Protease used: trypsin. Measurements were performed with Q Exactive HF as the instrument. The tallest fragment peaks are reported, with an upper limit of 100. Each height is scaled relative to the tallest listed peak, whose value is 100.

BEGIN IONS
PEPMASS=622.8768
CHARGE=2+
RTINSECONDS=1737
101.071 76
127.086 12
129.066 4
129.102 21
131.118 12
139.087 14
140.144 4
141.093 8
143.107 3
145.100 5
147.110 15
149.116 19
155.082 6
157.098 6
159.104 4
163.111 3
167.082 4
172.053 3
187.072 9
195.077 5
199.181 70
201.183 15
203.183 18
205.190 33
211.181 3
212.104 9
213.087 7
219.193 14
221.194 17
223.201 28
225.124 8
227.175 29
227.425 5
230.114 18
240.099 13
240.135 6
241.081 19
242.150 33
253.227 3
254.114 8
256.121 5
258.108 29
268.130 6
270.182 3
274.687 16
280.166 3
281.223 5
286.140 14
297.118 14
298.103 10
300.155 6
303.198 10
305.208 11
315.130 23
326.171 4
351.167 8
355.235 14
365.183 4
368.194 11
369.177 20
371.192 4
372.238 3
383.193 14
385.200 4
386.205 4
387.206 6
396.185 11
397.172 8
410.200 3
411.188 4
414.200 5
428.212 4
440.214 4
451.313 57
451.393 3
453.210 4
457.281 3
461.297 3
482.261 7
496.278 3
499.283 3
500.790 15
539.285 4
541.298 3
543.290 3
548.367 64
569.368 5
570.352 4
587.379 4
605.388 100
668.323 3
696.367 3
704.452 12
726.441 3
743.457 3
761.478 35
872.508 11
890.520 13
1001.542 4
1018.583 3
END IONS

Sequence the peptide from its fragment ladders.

The 2+ precursor at m/z 622.8768 corresponds to a neutral mass of 1243.739 Da.

Start at 19.018 (water plus a proton) and follow the y series from the C-terminus:
y1 451.313: +432.295 = K(+304.21)
y2 548.367: +97.054 = P
y3 605.388: +57.021 = G
y4 704.452: +99.064 = V
y5 761.478: +57.026 = G
y6 890.520: +129.042 = E
y7 1018.583: +128.063 = Q
The gap from the last y ion to the whole peptide (MH+) is 226.16, which corresponds to a mass that would fit L/I + L/I

b ions read from the N-terminal end; the starting point is a proton (1.007):
b2 227.175: +226.168 = a mass that would fit L/I + L/I
b3 355.235: +128.060 = Q
b(n) 541.298: +186.063 = a gap consistent with W, or A + D, or E + G

Reading, N- to C-terminus: [gap 226.168]QEGVGPK[+304.2054] (unresolved stretches are given as masses).

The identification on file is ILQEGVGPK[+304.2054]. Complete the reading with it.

226.168 = IL (calculated 226.168)
The peptide's calculated mass is 1243.744 Da.

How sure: 99%
Fragment annotation: 101.071: imm. Q, 199.181: a2, 227.175: b2, 268.130: int(EGV-H2O), 286.140: int(EGV), 297.118: int(QEG-H2O), 315.130: int(QEG), 355.235: b3, 371.192: int(LQE), 428.212: int(LQEG), 451.313: y1, 500.790: y7-H2O^2, 541.298: b5, 548.367: y2, 587.379: y3-H2O, 605.388: y3, 704.452: y4, 761.478: y5, 872.508: y6-H2O, 890.520: y6, 1001.542: y7-NH3, 1018.583: y7